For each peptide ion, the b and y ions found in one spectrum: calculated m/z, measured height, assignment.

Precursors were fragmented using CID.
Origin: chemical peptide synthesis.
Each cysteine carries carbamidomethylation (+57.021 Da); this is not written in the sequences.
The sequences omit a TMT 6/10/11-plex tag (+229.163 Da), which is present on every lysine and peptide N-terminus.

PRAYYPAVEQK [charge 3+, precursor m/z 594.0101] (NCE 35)
> [242.166, 2] [b2(2+)]
> [252.671, 2] [y2(2+)]
> [277.684, 2] [b3(2+)]
> [317.192, 1] [y3(2+)]
> [359.216, 5] [b4(2+)]
> [366.726, 2] [y4(2+)]
> [376.276, 36] [y1]
> [440.748, 10] [b5(2+)]
> [450.771, 16] [y6(2+)]
> [489.274, 19] [b6(2+)]
> [504.334, 48] [y2]
> [524.792, 100] [b7(2+)]
> [532.303, 3] [y7(2+)]
> [554.361, 2] [b3]
> [574.327, 89] [b8(2+)]
> [613.835, 2] [y8(2+)]
> [633.377, 63] [y3]
> [638.848, 73] [b9(2+)]
> [702.877, 11] [b10(2+)]
> [717.424, 5] [b4]
> [732.445, 25] [y4]
> [803.482, 19] [y5]
> [880.488, 18] [b5]
> [900.535, 8] [y6]
> [1048.578, 17] [b7]
> [1147.646, 5] [b8]
> [1276.689, 2] [b9]

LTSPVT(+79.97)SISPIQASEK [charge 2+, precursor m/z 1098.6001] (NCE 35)
> [343.254, 12] [b1]
> [376.276, 62] [y1]
> [444.302, 16] [b2]
> [505.318, 7] [y2]
> [531.334, 42] [b3]
> [592.350, 21] [y3]
> [601.353, 3] [y9(2+)]
> [628.387, 5] [b4]
> [644.869, 5] [y10(2+)]
> [663.387, 16] [y4]
> [727.455, 21] [b5]
> [735.376, 13] [y11(2+)]
> [784.910, 26] [y12(2+)]
> [791.446, 19] [y5]
> [833.437, 5] [y13(2+)]
> [876.953, 4] [y14(2+)]
> [904.530, 9] [y6]
> [908.469, 5] [b6]
> [927.477, 10] [y15(2+)]
> [995.501, 32] [b7]
> [1001.583, 59] [y7]
> [1088.615, 63] [y8]
> [1108.585, 29] [b8]
> [1195.617, 5] [b9]
> [1201.699, 18] [y9]
> [1288.731, 100] [y10]
> [1469.745, 5] [y11]
> [1533.813, 5] [b12]
> [1568.813, 14] [y12]
> [1604.850, 5] [b13]
> [1665.866, 18] [y13]
> [1752.898, 7] [y14]
> [1820.924, 22] [b15]
> [1853.946, 8] [y15]

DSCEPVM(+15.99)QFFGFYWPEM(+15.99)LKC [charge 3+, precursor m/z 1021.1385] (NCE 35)
> [345.197, 5] [b1]
> [511.764, 39] [y6(2+)]
> [536.306, 21] [y2]
> [592.260, 7] [b3]
> [604.804, 70] [y7(2+)]
> [649.390, 12] [y3]
> [686.336, 18] [y8(2+)]
> [721.302, 53] [b4]
> [759.870, 4] [y9(2+)]
> [788.380, 11] [y10(2+)]
> [796.426, 11] [y4]
> [818.355, 4] [b5]
> [861.915, 7] [y11(2+)]
> [917.424, 26] [b6]
> [925.468, 11] [y5]
> [935.449, 7] [y12(2+)]
> [999.478, 32] [y13(2+)]
> [1022.521, 4] [y6]
> [1064.459, 21] [b7]
> [1072.996, 2] [y14(2+)]
> [1171.057, 9] [y16(2+)]
> [1192.518, 19] [b8]
> [1208.600, 100] [y7]
> [1339.586, 21] [b9]
> [1371.664, 26] [y8]
> [1442.183, 7] [b19(2+)]
> [1486.654, 19] [b10]
> [1518.732, 2] [y9]
> [1543.676, 7] [b11]
> [1575.754, 7] [y10]
> [1690.744, 18] [b12]
> [1722.822, 2] [y11]
> [1853.808, 16] [b13]

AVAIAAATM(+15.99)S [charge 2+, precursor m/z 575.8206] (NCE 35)
> [253.085, 26] [y2]
> [354.133, 39] [y3]
> [400.276, 3] [b2]
> [425.170, 29] [y4]
> [471.313, 10] [b3]
> [496.207, 23] [y5]
> [584.397, 23] [b4]
> [655.434, 39] [b5]
> [680.328, 10] [y7]
> [726.471, 61] [b6]
> [797.508, 100] [b7]
> [898.556, 65] [b8]

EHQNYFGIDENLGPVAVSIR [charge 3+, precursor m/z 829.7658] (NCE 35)
> [312.669, 1] [b3(2+)]
> [359.213, 5] [b1]
> [369.690, 4] [b4(2+)]
> [371.235, 1] [y7(2+)]
> [375.235, 8] [y3]
> [451.222, 9] [b5(2+)]
> [456.287, 1] [y9(2+)]
> [474.303, 8] [y4]
> [496.272, 3] [b2]
> [513.309, 1] [y10(2+)]
> [524.756, 9] [b6(2+)]
> [545.341, 11] [y5]
> [553.267, 26] [b7(2+)]
> [577.830, 2] [y11(2+)]
> [609.809, 13] [b8(2+)]
> [624.330, 4] [b3]
> [644.409, 3] [y6]
> [667.322, 28] [b9(2+)]
> [720.396, 3] [y14(2+)]
> [731.844, 28] [b10(2+)]
> [738.373, 5] [b4]
> [741.462, 35] [y7]
> [788.865, 57] [b11(2+)]
> [793.930, 10] [y15(2+)]
> [798.483, 100] [y8]
> [845.407, 52] [b12(2+)]
> [873.918, 21] [b13(2+)]
> [901.437, 9] [b5]
> [911.567, 12] [y9]
> [922.444, 2] [b14(2+)]
> [932.484, 1] [y17(2+)]
> [971.978, 7] [b15(2+)]
> [1007.497, 19] [b16(2+)]
> [1025.610, 12] [y10]
> [1048.505, 13] [b6]
> [1057.031, 16] [b17(2+)]
> [1065.042, 1] [y19(2+)]
> [1100.547, 4] [b18(2+)]
> [1105.526, 3] [b7]
> [1154.653, 5] [y11]
> [1157.089, 4] [b19(2+)]
> [1218.610, 6] [b8]
> [1269.680, 8] [y12]
> [1333.637, 1] [b9]
> [1439.785, 2] [y14]
> [1746.828, 1] [b13]

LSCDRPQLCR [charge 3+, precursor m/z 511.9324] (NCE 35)
> [175.119, 11] [y1]
> [335.150, 7] [y2]
> [337.176, 19] [y5(2+)]
> [343.254, 11] [b1]
> [415.227, 100] [y6(2+)]
> [430.286, 15] [b2]
> [431.226, 65] [b5(2+)]
> [448.234, 16] [y3]
> [472.740, 7] [y7(2+)]
> [479.753, 11] [b6(2+)]
> [543.782, 28] [b7(2+)]
> [576.292, 9] [y4]
> [590.317, 13] [b3]
> [596.271, 25] [y9(2+)]
> [600.324, 44] [b8(2+)]
> [673.345, 69] [y5]
> [680.339, 40] [b9(2+)]
> [705.344, 49] [b4]
> [829.446, 3] [y6]

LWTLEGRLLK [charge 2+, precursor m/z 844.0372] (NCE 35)
> [343.254, 42] [b1]
> [376.276, 33] [y1]
> [408.287, 6] [y5(2+)]
> [472.808, 25] [y6(2+)]
> [489.360, 20] [y2]
> [529.334, 26] [b2]
> [543.319, 13] [b7(2+)]
> [579.874, 4] [y8(2+)]
> [599.861, 7] [b8(2+)]
> [602.444, 25] [y3]
> [630.381, 30] [b3]
> [656.403, 15] [b9(2+)]
> [672.914, 13] [y9(2+)]
> [743.465, 40] [b4]
> [758.545, 23] [y4]
> [815.566, 100] [y5]
> [872.508, 58] [b5]
> [929.529, 5] [b6]
> [944.609, 21] [y6]
> [1057.693, 26] [y7]
> [1085.630, 13] [b7]
> [1158.741, 42] [y8]
> [1198.715, 10] [b8]
> [1311.799, 22] [b9]
> [1344.820, 55] [y9]

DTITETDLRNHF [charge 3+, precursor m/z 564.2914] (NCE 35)
> [166.086, 4] [y1]
> [287.148, 1] [y4(2+)]
> [303.145, 4] [y2]
> [343.690, 55] [y5(2+)]
> [345.197, 5] [b1]
> [401.204, 3] [y6(2+)]
> [417.188, 13] [y3]
> [446.245, 15] [b2]
> [451.728, 20] [y7(2+)]
> [516.249, 7] [y8(2+)]
> [573.289, 6] [y4]
> [623.315, 1] [y10(2+)]
> [637.843, 12] [b9(2+)]
> [660.377, 11] [b4]
> [673.839, 2] [y11(2+)]
> [686.373, 12] [y5]
> [694.865, 65] [b10(2+)]
> [763.394, 100] [b11(2+)]
> [789.419, 24] [b5]
> [801.400, 11] [y6]
> [890.467, 1] [b6]
> [902.448, 10] [y7]
> [1005.494, 37] [b7]
> [1031.490, 3] [y8]
> [1132.538, 2] [y9]